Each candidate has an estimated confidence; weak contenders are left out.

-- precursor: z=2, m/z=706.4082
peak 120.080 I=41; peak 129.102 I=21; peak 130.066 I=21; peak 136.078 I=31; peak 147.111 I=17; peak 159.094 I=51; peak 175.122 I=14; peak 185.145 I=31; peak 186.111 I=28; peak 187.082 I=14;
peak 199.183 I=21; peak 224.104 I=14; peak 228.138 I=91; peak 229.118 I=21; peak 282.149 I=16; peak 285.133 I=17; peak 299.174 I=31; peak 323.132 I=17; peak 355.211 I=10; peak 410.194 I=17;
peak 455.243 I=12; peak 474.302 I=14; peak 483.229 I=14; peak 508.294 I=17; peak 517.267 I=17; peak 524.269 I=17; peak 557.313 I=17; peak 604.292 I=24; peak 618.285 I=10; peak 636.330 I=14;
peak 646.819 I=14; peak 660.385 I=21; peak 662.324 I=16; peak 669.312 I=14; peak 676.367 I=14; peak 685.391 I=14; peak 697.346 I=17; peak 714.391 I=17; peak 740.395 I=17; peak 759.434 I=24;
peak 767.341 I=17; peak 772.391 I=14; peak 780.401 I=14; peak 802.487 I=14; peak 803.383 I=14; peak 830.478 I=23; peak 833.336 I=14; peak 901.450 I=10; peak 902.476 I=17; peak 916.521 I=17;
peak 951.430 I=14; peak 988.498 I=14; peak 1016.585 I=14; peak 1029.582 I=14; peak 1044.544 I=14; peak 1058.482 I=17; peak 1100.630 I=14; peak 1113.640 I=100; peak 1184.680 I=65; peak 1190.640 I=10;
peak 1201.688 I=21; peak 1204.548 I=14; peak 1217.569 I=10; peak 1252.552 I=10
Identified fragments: {"y1 +R": 175.122, "y4 +SIV": 474.302, "y5 +W": 660.385, "y7 +AV": 830.478, "y9 +SV": 1016.585, "y10 +P": 1113.640, "y10 2+": 557.313, "y11 +A": 1184.680, "b2 +VQ": 228.138, "b3 +A": 299.174, "b3-NH3": 282.149, "b7-NH3": 636.330, "Imm-W": 159.094}
Best hit: VQAPSVAVWSIVR [firm]
Monoisotopic mass: 1410.7983 Da; Precursor error: +2.5 ppm; Matched intensity: 35%; Cleavages seen: 7 of 12; Species: Cucumis melo; Precursor neutral mass: 1410.802 Da; Order not fixed by the main ion series: V1-Q2, S5-V6, A7-V8, S10-V12

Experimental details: Species of origin: Cucumis melo var. momordica. Sample details: material: phloem sap extracellular vesicles. The digesting enzyme was trypsin. The spectra were recorded on TripleTOF 5600.